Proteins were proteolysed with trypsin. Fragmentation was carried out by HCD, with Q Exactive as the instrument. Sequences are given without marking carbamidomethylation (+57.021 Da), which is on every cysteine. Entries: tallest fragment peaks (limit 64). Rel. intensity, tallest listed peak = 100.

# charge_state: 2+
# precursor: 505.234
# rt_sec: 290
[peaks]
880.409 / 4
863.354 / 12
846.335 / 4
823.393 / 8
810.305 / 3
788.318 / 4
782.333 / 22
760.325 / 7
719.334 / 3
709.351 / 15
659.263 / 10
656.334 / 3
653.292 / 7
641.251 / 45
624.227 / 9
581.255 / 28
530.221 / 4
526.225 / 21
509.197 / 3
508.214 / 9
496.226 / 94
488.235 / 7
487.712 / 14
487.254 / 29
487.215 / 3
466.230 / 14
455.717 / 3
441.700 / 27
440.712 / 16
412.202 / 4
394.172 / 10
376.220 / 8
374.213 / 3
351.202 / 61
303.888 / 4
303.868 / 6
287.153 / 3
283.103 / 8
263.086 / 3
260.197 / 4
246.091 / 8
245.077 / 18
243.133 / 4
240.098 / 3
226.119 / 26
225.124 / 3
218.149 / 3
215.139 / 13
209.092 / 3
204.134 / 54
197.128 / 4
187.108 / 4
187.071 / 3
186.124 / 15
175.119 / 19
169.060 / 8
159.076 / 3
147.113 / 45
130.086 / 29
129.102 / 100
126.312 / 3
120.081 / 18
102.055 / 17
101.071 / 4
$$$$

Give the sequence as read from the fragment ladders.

A precursor at m/z 505.234 with charge 2+ means a neutral mass of 1008.453 Da.

y series, read from the C-terminus, starting from water plus a proton (19.018):
y1 147.113: +128.095 = K
y2 204.134: +57.021 = G
y3 351.202: +147.068 = F
y4 466.230: +115.028 = D
y5 581.255: +115.025 = D
y6 709.351: +128.096 = K
y7 823.393: +114.042 = N
y8 880.409: +57.016 = G
From: last y ion; to: whole peptide (MH+); difference: 129.05 = E

From the N-terminus, the b series, with one proton (1.007) as its origin:
b? 187.071: +186.064 = a gap that could be W, or A + D, or E + G
b? 659.263: +472.192 = an unread stretch
b? 863.354: +204.091 = a gap that could be F + G
From the final b ion to the whole peptide (MH+ minus water): 128.10 = K

Spectrum assigned to EGNKDDFGK (calc. 1008.451 Da).

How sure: secure, 99%
Annotation: 102.055 -> a1+, 120.081 -> Imm-F, 129.102 -> y1-H2O+, 130.086 -> y1-NH3+, 147.113 -> y1+, 159.076 -> a2+, 169.060 -> b2-H2O+, 186.124 -> y2-H2O+, 187.071 -> b2+, 187.108 -> y2-NH3+, 204.134 -> y2+, 283.103 -> b3-H2O+, 351.202 -> y3+, 412.202 -> y7++, 440.712 -> y8++, 466.230 -> y4+, 496.226 -> prec-H2O++, 526.225 -> b5-H2O+, 581.255 -> y5+, 641.251 -> b6-H2O+, 659.263 -> b6+, 709.351 -> y6+, 788.318 -> b7-H2O+, 823.393 -> y7+, 863.354 -> b8+, 880.409 -> y8+